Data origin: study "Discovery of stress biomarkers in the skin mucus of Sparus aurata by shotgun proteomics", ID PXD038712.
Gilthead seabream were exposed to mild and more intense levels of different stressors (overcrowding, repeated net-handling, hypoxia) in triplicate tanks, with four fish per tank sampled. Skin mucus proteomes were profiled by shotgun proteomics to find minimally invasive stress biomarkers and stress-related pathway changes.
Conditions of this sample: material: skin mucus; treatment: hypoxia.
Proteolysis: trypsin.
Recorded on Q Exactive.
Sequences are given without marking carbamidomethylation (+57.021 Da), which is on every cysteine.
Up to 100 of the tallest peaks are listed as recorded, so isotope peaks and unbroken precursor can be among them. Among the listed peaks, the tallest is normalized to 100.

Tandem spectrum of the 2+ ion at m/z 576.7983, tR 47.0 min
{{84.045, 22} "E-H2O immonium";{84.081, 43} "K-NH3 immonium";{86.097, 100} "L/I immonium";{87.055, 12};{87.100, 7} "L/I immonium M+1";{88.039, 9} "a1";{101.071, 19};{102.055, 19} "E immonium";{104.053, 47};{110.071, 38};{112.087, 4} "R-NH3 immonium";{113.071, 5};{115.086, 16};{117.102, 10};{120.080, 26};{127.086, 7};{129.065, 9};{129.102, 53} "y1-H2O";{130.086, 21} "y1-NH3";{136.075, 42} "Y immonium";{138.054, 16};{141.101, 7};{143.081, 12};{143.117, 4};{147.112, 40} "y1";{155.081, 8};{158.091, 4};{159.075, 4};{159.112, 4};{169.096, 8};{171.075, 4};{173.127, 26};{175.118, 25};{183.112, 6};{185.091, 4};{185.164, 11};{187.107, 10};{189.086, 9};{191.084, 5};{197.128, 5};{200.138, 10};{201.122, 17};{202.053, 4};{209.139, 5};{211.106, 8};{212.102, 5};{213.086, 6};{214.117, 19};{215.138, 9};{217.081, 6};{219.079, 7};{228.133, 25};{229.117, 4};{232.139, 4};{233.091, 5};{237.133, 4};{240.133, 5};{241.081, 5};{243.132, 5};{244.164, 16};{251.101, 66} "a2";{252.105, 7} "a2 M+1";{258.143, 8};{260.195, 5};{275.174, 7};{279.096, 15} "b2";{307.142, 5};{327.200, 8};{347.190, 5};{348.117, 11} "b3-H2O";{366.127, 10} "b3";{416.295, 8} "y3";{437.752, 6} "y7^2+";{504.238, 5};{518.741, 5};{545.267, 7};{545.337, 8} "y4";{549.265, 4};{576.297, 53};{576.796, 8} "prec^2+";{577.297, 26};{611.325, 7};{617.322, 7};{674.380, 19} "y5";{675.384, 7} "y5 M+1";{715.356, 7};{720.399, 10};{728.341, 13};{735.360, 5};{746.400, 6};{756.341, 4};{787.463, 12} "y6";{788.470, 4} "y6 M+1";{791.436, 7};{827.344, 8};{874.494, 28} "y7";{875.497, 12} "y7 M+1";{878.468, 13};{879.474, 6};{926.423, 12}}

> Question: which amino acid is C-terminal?
Lysine, symbol K.

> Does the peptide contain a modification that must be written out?
No, nothing to report.

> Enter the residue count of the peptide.
It contains 9 residues.

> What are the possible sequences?
DYSLEEIRK
Confidence: 98%

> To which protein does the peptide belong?
Nicotinamide phosphoribosyltransferase (nampt2, A0A671W3Y5), residues 540 to 548.